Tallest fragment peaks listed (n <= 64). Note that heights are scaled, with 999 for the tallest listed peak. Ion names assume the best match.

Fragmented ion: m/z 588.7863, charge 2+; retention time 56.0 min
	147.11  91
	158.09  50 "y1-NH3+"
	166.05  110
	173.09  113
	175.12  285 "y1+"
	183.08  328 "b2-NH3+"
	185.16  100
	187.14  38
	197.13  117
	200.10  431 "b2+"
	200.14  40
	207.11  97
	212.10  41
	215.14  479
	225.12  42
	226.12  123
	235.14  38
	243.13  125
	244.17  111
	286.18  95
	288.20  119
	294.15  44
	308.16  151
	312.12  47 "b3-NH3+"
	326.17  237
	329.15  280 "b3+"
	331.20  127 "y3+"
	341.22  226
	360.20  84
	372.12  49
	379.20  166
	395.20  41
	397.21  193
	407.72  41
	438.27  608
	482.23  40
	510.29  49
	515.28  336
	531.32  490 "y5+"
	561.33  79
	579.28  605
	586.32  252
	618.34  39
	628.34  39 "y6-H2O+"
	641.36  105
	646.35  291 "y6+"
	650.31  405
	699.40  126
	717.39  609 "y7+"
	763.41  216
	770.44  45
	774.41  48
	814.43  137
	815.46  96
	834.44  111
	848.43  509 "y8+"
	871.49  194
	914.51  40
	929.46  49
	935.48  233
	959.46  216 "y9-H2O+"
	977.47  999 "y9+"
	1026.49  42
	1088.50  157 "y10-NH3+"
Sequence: AQEMADSLGVR - confident, 99%
PTMs: none; Molecular formula: C47H81N15O18S; Calculated monoisotopic mass: 1175.5605 Da; Cleavages seen: 7 of 10; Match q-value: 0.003; Observed mass: 1175.558 Da; Stretches of unproven order: A1-Q2, S7-L8, G9-V10

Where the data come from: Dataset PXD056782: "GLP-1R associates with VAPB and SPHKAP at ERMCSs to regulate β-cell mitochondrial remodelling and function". This one is from Rattus norvegicus. Proteins were digested with trypsin. Tandem mass spectra were obtained on Q Exactive by means of HCD fragmentation.